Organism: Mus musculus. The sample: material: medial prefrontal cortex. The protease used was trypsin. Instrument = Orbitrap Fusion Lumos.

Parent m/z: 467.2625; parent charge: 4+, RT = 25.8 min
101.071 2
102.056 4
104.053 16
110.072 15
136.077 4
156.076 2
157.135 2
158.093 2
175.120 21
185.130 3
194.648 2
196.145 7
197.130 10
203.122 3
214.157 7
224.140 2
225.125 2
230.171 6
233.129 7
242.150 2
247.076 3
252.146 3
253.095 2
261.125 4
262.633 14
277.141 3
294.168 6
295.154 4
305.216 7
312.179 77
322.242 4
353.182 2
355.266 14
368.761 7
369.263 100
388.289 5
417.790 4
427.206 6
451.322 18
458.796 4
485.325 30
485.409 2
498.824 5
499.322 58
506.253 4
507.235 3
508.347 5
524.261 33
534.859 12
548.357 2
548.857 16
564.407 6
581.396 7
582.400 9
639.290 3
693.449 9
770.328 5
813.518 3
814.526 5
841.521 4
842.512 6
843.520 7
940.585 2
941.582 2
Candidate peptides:
#1 (+304.21)-K(+304.21)PYVMDPDHR, probability 0.99
Elemental formula: C71[13C]14H134N18[15N]4O22S
Calculated monoisotopic mass: 1865.0115 Da
Matched intensity: 64%
Bond coverage: 9 of 9
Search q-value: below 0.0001
Stretches of unproven order: none
Peaks accounted for: 369.263 = b1^2 | 312.179 = y2 | 499.322 = b3^2 | 524.261 = y4 | 175.120 = y1 | 104.053 = immonium M | 548.857 = b4^2 | 110.072 = immonium H | 262.633 = y4^2 | 233.129 = internal PY-CO | 305.216 = intact tag | 427.206 = y3 | 294.168 = y2-H2O | 770.328 = y6 | 417.790 = b2^2 | 295.154 = y2-NH3 | 506.253 = y4-H2O | 136.077 = immonium Y | 261.125 = internal PY | 639.290 = y5 | 507.235 = y4-NH3 | 247.076 = internal MD | 158.093 = y1-NH3 | 253.095 = internal DH